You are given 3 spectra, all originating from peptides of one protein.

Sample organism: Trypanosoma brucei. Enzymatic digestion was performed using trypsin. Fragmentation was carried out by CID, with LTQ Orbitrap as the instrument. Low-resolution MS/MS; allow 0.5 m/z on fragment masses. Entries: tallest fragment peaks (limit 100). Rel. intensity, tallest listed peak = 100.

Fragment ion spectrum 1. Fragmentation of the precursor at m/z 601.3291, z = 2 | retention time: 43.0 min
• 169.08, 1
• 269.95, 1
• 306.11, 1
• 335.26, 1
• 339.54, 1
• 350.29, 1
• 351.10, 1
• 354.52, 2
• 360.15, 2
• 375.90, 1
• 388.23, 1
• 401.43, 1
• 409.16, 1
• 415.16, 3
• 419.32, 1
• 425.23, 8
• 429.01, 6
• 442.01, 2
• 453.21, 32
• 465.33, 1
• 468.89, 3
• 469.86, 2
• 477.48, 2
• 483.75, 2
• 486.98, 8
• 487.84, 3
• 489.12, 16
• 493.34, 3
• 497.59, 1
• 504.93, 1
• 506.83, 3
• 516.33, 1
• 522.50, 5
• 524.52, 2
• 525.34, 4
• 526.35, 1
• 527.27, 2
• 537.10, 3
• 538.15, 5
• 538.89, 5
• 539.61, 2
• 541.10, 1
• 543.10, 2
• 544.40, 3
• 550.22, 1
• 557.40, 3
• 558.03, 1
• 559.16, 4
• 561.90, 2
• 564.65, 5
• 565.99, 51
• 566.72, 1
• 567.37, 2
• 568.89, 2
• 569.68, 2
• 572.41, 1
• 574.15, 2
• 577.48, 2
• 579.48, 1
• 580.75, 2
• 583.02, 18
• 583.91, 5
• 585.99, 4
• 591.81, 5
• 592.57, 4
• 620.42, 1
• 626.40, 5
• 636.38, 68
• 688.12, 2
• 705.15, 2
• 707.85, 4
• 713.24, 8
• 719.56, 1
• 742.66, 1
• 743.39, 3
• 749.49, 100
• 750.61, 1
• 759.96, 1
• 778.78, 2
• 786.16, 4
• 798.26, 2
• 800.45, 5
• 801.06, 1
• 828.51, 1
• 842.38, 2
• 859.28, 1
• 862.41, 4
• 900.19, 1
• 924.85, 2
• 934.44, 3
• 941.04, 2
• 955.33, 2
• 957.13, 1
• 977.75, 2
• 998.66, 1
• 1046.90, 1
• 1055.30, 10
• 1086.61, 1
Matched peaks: y3 at 360.15, y4 at 489.12, y5 at 636.38, y6 at 749.49, y7 at 862.41, b4 at 453.21, b5 at 565.99, b6 at 713.24, b7 at 842.38, b9 at 1055.30, a4 at 425.23, y6 isotope at 750.61
Candidates:
1. (pyro)-QLDIIFENVK: 0.99

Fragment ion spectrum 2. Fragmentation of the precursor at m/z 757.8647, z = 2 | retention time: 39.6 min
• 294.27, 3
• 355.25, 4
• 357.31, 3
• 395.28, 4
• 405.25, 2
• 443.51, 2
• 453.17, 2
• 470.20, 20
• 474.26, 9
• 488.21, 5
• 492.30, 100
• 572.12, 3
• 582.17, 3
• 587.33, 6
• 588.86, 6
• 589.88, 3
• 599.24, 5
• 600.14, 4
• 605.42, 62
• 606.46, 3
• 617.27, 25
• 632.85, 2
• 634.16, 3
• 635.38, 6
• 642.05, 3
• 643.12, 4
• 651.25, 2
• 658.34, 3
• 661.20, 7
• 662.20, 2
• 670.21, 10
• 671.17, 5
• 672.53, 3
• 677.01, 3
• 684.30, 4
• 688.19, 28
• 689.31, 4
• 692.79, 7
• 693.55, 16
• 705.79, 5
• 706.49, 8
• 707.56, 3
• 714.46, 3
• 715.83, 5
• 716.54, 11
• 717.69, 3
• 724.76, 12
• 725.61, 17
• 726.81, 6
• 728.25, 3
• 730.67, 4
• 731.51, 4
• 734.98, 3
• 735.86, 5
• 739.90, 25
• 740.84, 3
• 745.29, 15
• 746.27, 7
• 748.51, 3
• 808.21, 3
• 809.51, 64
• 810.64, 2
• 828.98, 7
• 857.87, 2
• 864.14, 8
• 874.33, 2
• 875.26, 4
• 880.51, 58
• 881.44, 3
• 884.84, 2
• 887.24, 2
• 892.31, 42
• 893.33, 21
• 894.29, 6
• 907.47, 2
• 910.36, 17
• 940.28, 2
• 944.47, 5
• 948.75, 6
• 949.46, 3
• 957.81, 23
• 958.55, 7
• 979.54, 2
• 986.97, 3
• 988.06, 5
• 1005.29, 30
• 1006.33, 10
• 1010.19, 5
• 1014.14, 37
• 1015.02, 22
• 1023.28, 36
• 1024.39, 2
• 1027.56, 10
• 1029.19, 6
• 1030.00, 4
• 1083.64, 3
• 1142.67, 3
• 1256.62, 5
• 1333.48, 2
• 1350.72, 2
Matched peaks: y2 at 294.27, y3 at 395.28, y4 at 492.30, y5 at 605.42, y7 at 809.51, y8 at 880.51, y9 at 1027.56, y10 at 1142.67, y11 at 1256.62, y12^2+ at 693.55, b4 at 488.21, b5 at 635.38, b8 at 910.36, b9 at 1023.28, y4-18 at 474.26, y5-18 at 587.33, b4-18 at 470.20, b5-18 at 617.27, b6-18 at 688.19, b7-18 at 745.29, b8-18 at 892.31, y5 isotope at 606.46, y7 isotope at 810.64, y8 isotope at 881.44, b9 isotope at 1024.39
Candidates:
1. EENDFAGFLPTFK: 0.99

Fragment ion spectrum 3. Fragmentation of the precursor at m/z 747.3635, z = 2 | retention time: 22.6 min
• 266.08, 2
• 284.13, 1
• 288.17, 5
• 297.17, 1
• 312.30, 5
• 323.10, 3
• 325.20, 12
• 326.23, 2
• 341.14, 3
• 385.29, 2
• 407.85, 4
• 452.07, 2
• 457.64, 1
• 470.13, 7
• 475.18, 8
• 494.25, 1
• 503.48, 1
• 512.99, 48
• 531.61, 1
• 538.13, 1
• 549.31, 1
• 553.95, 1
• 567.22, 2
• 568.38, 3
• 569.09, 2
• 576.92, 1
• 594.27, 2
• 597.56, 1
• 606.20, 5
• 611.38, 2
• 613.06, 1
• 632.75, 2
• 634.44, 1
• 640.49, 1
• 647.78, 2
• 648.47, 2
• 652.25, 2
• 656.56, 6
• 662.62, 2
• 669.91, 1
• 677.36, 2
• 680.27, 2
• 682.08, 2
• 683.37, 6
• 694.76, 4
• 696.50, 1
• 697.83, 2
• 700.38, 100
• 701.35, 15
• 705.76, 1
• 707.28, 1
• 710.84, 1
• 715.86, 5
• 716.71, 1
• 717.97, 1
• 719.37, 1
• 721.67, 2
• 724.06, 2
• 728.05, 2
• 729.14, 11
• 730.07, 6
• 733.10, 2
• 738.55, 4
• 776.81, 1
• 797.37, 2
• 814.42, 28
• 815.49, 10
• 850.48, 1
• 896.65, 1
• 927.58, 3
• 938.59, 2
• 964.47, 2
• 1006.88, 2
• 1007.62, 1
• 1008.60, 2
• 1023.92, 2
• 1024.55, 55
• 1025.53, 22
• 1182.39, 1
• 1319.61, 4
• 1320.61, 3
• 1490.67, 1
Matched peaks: y2 at 312.30, y3 at 475.18, y5 at 700.38, y6 at 814.42, y6^2+ at 407.85, y7 at 927.58, y8 at 1024.55, y8^2+ at 512.99, y11^2+ at 656.56, b4 at 341.14, b5 at 470.13, b7 at 680.27, b12 at 1319.61, y5-17 at 683.37, y6-17 at 797.37, y9-18^2+ at 568.38, b4-18 at 323.10, b5-18 at 452.07, parent-18^2+ at 738.55, y5 isotope at 701.35, y6 isotope at 815.49, y8 isotope at 1025.53, b12 isotope at 1320.61
Candidates:
1. (pyro)-QATGEPLNPQYHR: 0.99

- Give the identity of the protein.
  carboxypeptidase Taq (Tb11.02.0100, Q386R0).

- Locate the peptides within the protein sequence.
  EENDFAGFLPTFK (119-131), QLDIIFENVK (168-177), QATGEPLNPQYHR (479-491).

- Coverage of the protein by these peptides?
  They account for 36 of the protein's 503 residues (7%).